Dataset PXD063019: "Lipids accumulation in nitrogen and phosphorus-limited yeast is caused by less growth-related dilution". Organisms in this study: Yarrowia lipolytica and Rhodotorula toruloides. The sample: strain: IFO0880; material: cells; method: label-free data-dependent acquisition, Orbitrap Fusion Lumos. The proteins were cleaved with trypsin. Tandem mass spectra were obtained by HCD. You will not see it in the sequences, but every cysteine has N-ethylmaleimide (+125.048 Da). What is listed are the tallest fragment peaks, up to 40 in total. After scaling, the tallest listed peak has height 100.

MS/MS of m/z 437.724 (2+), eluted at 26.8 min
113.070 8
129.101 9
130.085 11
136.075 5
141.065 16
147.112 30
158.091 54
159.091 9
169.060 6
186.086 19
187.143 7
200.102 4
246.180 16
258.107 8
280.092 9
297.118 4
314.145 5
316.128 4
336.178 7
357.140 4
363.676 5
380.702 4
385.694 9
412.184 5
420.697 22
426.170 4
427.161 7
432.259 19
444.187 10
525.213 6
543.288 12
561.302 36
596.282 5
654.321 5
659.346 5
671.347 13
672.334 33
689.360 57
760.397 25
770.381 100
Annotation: y1+ +K (147.11), y2+ +V (246.18), y3+ +W (432.26), y4+ +E (561.30), y5+ +Q (689.36), y6+ +A (760.40), y6++ (380.70), b2+ +NA (186.09), b3+ +Q (314.15), y1-H2O+ (129.10), y1-NH3+ (130.09), y4-H2O+ (543.29), y5-H2O+ (671.35), y5-NH3+ (672.33), y5-H2O++ (336.18), b2-NH3+ (169.06), b3-NH3+ (297.12), a2+ (158.09), int. AQ (200.10), int. QE (258.11), int. EW (316.13), int. QEW (444.19), immonium W (159.09)
Top candidate: NAQEWVK
ID confidence: 99%
Also possible: none found
PTMs: none
Molecular formula: C39H59N11O12
Calculated monoisotopic mass: 873.4345 Da
Explained intensity: 64%
Cleavages seen: 6 of 6
Precursor neutral mass: 873.433 Da